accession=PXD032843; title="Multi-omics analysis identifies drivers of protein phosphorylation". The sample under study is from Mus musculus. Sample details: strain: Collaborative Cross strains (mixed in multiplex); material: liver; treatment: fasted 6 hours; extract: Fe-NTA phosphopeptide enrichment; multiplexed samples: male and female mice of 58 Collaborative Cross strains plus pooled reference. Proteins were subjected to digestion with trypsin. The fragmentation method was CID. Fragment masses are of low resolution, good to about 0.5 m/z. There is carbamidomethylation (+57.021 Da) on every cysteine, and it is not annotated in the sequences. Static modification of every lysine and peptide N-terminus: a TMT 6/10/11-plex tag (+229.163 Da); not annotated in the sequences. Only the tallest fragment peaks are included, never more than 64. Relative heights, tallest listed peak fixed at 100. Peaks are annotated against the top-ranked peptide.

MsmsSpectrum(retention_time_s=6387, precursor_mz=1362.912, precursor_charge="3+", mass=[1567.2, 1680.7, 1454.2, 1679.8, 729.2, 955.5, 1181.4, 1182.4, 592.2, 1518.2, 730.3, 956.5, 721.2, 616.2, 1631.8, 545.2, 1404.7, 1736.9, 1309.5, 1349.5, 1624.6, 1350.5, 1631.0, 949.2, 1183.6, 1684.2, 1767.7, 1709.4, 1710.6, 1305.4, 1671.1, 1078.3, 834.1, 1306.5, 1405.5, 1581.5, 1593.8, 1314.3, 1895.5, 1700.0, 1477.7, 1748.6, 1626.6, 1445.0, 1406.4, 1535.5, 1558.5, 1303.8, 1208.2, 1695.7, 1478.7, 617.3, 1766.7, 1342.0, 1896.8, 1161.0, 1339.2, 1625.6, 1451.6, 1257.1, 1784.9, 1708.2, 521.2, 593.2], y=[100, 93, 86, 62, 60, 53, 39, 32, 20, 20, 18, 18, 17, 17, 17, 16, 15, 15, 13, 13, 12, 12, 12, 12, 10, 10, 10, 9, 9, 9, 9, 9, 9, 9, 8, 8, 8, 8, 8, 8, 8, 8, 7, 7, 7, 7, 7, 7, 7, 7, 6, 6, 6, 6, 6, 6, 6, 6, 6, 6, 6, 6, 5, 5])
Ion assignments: y4 (521.2), y5 (592.2), y6 (721.2), y7 (834.1), y8 (949.2), y9 (1078.3), y12 (1451.6), y14 (1709.4), y16 (1895.5), y19^2 (1161.0), y27^2 (1518.2), y29^2 (1631.0), y30^2 (1679.8), b3 (545.2), b4 (616.2), b5 (729.2), b7 (955.5), b9 (1181.4), b11 (1349.5), b13 (1477.7), b14 (1624.6), b15 (1695.7), b16 (1766.7), b23-18^2 (1309.5), y22^2 or y11-17 (1305.4), y26-98^2 or y25^2 (1404.7), y5 isotope (593.2), b4 isotope (617.3), b5 isotope (730.3), b7 isotope (956.5), b9 isotope (1182.4), b11 isotope (1350.5), b13 isotope (1478.7), b14 isotope (1625.6), y14 isotope (1710.6)
Candidates, best first: {"VTDALPEPEPAGAM(+15.99)AAS(+79.97)EEGEEEEDEEDLEAMQSR": "99%"}
Calculated mass: 4085.6969 Da
Cleavages seen: 21 of 34
Organism: Mus musculus
Residues whose order the peaks leave open: V1-D3, P10-A11, G12-A13, S17-E19, G20-E21, E24-E26, M32-R35